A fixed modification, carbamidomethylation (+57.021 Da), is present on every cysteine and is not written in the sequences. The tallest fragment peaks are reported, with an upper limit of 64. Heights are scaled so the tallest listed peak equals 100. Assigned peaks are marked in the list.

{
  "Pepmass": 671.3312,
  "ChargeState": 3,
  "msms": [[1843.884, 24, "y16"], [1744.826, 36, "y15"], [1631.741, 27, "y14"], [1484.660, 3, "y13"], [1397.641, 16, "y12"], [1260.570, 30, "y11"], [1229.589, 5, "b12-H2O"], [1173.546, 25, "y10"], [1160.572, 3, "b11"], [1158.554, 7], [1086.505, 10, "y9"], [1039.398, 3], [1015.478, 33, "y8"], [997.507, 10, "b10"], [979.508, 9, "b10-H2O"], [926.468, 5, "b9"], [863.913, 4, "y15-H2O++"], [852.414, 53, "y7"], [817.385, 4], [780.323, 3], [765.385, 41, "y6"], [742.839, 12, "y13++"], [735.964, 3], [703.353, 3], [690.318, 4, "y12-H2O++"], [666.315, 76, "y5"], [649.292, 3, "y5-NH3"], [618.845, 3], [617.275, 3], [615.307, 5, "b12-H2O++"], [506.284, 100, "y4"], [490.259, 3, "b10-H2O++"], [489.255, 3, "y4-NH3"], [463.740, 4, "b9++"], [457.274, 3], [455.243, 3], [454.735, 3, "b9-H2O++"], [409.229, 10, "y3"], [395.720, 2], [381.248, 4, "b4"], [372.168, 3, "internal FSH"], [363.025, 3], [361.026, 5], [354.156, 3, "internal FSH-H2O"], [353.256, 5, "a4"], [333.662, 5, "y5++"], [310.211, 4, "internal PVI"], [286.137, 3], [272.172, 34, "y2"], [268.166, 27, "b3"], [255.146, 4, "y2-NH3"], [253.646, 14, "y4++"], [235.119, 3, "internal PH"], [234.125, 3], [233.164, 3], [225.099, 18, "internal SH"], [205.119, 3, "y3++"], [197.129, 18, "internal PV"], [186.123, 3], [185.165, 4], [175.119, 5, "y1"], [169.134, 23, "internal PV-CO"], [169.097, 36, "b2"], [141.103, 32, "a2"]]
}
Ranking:
1. APVIFSHSSAYSVCPHPR	0.99
Modifications: only the fixed ones
Precursor mass error: -0.8 ppm
Bond coverage: 16 of 17
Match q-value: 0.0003
Residues whose order the peaks leave open: A1-P2

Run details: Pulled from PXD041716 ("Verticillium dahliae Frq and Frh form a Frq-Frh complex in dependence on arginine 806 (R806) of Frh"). Taxon: Verticillium dahliae JR2. Recorded for this sample: strain: JR2; material: mycelium; medium: simulated xylem medium; time: 2 days; extract: GFP pull-down eluate. Protease for the digest: trypsin. The instrument in this experiment was Q Exactive HF. Fragment m/z values are singly charged equivalents where a charge could be assigned, and as recorded otherwise.